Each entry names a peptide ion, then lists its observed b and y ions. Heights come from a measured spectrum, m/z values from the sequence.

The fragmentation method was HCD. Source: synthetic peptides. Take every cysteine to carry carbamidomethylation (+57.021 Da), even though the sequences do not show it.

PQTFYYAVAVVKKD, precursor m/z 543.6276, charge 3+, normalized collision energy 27
134.045	8	y_1
226.119	32	b_2
245.155	1	y_4²⁺
262.140	24	y_2
294.689	13	y_5²⁺
327.166	16	b_3
330.208	40	y_6²⁺
379.742	38	y_7²⁺
390.235	30	y_3
415.261	13	y_8²⁺
474.235	15	b_4
489.303	39	y_4
496.792	7	y_9²⁺
578.324	8	y_10²⁺
588.372	50	y_5
637.298	49	b_5
651.858	7	y_11²⁺
659.409	100	y_6
702.382	34	y_12²⁺
748.419	2	b_13²⁺
758.477	28	y_7
766.411	11	y_13²⁺
800.361	37	b_6
829.514	17	y_8
871.398	48	b_7
970.467	5	b_8
992.578	4	y_9
1041.504	4	b_9
1155.641	3	y_10

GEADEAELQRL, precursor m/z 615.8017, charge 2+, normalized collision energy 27
132.102	23	y_1
187.071	89	b_2
258.108	33	b_3
288.203	33	y_2
373.135	19	b_4
416.262	38	y_3
502.178	12	b_5
522.770	10	y_9²⁺
529.346	52	y_4
573.215	11	b_6
658.388	76	y_5
702.258	12	b_7
729.425	100	y_6
815.342	11	b_8
858.468	57	y_7
973.495	71	y_8
1044.532	65	y_9

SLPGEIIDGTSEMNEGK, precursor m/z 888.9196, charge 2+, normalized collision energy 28
201.123	3	b_2
204.134	4	y_2
447.220	3	y_4
484.240	3	b_5
578.260	3	y_5
597.324	3	b_6
707.303	2	y_6
788.862	100	y_15²⁺
794.335	5	y_7
895.383	2	y_8
952.404	15	y_9
1067.431	22	y_10
1180.515	17	y_11
1293.599	7	y_12
1479.663	3	y_14
1576.716	3	y_15

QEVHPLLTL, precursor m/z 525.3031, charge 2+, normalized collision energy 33
132.102	55	y_1
233.150	100	y_2
258.108	8	b_2
346.234	3	y_3
352.690	11	b_6²⁺
357.177	6	b_3
409.232	5	b_7²⁺
459.756	3	b_8²⁺
494.236	33	b_4
556.370	13	y_5
591.289	7	b_5
704.373	32	b_6
792.498	3	y_7
817.457	33	b_7
918.504	11	b_8

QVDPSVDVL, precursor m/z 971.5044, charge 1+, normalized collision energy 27
343.161	30	b_3
626.314	49	b_6
629.350	100	y_6
741.341	40	b_7
744.377	24	y_7
840.410	58	b_8

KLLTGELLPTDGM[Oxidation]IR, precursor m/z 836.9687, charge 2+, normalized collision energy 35
175.119	31	y_1
242.186	17	b_2
288.203	9	y_2
355.270	35	b_3
403.197	2	y_7²⁺
456.318	15	b_4
492.260	48	y_4
513.340	7	b_5
607.287	4	y_5
642.382	21	b_6
708.334	4	y_6
755.466	26	b_7
805.387	100	y_7
868.550	26	b_8
918.471	29	y_8
1031.555	18	y_9
1160.598	7	y_10
1217.620	19	y_11
1318.667	18	y_12
1431.751	4	y_13

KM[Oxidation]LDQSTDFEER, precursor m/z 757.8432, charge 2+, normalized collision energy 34
175.119	64	y_1
276.138	31	b_2
304.162	78	y_2
389.222	8	b_3
433.204	16	y_3
504.249	15	b_4
580.273	100	y_4
632.307	3	b_5
693.796	2	y_11²⁺
695.299	24	y_5
796.347	35	y_6
883.379	89	y_7
935.414	6	b_8
1011.438	83	y_8
1082.482	2	b_9
1126.465	83	y_9
1239.549	99	y_10
1386.584	9	y_11

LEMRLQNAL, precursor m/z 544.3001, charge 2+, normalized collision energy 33
132.102	55	y_1
203.139	31	y_2
243.134	66	b_2
386.213	13	b_6²⁺
443.234	13	b_7²⁺
478.753	14	b_8²⁺
530.276	32	b_4
771.418	87	b_6
845.466	95	y_7
885.461	100	b_7
956.498	46	b_8
974.509	46	y_8